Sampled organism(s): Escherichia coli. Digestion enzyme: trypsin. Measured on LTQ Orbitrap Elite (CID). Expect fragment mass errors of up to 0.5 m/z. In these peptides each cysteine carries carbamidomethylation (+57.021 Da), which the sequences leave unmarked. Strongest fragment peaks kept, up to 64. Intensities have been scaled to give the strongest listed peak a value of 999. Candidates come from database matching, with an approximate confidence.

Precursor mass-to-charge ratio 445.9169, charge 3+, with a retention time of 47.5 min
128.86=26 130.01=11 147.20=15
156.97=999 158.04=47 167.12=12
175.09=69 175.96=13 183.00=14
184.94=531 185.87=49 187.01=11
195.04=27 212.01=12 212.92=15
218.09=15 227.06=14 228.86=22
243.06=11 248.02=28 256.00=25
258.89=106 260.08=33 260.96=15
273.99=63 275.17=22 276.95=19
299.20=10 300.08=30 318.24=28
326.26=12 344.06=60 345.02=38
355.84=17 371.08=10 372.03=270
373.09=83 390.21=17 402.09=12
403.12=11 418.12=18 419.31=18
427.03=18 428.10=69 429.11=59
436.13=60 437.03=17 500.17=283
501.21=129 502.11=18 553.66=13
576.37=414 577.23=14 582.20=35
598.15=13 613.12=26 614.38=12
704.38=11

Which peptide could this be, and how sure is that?
AIAEQLKYTGNK, 99%

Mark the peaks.
156.97	a2
184.94	b2
256.00	b3
300.08	y3-H2O
318.24	y3
576.37	y10++
582.20	y5